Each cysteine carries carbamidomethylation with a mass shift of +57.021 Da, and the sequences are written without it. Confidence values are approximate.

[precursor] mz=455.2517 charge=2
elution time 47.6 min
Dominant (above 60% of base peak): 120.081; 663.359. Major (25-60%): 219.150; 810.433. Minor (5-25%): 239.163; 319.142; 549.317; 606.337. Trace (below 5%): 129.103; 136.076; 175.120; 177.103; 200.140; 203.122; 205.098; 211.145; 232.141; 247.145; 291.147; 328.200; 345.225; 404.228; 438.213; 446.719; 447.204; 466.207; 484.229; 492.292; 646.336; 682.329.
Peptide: VFGGGFIGR
Confidence: near certain, 99%
Mods: none; Molecular formula: C43H64N12O10; Calculated mass: 908.4868 Da; Precursor error: +2.2 ppm; Bond coverage: 8 of 8; Stretches of unproven order: none
Ion assignments:
y(7) 663.36
imm(F) 120.08
a(2) 219.15
y(8) 810.43
y(6) 606.34
FGGG internal 319.14
y(5) 549.32
y(1) 175.12
b(2) 247.15
y(2) 232.14
y(3) 345.23
FG internal 205.10
y(7)-NH3 646.34
y(3)-NH3 328.20
FG-CO internal 177.10
y(4) 492.29

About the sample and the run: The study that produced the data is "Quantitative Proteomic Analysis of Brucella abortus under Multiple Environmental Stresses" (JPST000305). This sample is of Brucella abortus origin. The sample was digested using trypsin. Instrument = Q Exactive.